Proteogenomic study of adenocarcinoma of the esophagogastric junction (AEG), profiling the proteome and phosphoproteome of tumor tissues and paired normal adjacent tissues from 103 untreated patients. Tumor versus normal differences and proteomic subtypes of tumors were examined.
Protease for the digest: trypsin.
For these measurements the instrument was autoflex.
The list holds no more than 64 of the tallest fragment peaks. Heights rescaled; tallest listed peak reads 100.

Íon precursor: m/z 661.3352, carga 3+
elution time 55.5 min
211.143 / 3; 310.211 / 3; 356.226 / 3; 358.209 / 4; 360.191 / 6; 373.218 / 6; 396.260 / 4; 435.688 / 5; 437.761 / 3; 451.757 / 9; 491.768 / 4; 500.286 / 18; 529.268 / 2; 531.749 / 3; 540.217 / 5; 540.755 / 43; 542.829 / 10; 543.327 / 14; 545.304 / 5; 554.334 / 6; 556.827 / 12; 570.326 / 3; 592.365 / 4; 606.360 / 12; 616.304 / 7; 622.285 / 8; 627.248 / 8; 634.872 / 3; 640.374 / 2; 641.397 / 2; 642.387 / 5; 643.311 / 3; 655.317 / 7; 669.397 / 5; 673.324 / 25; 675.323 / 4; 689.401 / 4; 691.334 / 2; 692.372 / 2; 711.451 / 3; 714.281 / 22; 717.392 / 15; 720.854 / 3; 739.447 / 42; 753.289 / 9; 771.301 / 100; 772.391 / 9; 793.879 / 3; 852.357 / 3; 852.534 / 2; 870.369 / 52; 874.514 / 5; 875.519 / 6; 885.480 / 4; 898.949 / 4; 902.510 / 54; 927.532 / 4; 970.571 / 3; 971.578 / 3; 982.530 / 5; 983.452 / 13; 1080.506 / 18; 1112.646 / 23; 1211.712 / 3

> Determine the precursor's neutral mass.
1980.984 Da [(m/z − 1.00728) × 3].

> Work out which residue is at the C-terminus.
R = arginine.

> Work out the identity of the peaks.
373.218 y3 +PTR; 540.217 y4 +S[+79.9663]; 627.248 y5 +S; 714.281 y6 +S; 771.301 y7 +G; 870.369 y8 +V; 435.688 y8(2+); 983.452 y9 +L; 1080.506 y10 +P; 540.755 y10(2+); 622.285 y11(2+) +Y; 793.879 y14(2+) +FPV; 898.949 y16(2+) +PI; 396.260 b4; 543.327 b5 +F; 640.374 b6 +P; 739.447 b7 +V; 902.510 b8 +Y; 451.757 b8(2+); 500.286 b9(2+) +P; 1112.646 b10 +L; 556.827 b10(2+); 1211.712 b11 +V; 606.360 b11(2+); 634.872 b12(2+) +G; 529.268 y5-98; 616.304 y6-98; 673.324 y7-98; 753.289 y7-18; 772.391 y8-98; 852.357 y8-18; 531.749 y10-18(2+); 885.480 b8-17; 982.530 b9-17; 491.768 b9-17(2+); 711.451 a7; 874.514 a8; 211.143 internal-PI; 310.211 internal-PLV; 358.209 internal-PIF; 360.191 internal-PVY; 554.334 internal-PIFPV; 570.326 internal-PVYPL; 669.397 internal-PVYPLV; 717.392 internal-PIFPVY; 875.519 a8 iso1

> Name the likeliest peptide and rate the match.
1) GKPIFPVYPLVGSSS[+79.9663]PTR	almost certain, 98%

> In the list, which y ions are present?
y3, y4, y5, y6, y7, y8, y9, y10, y11, y14 and y16.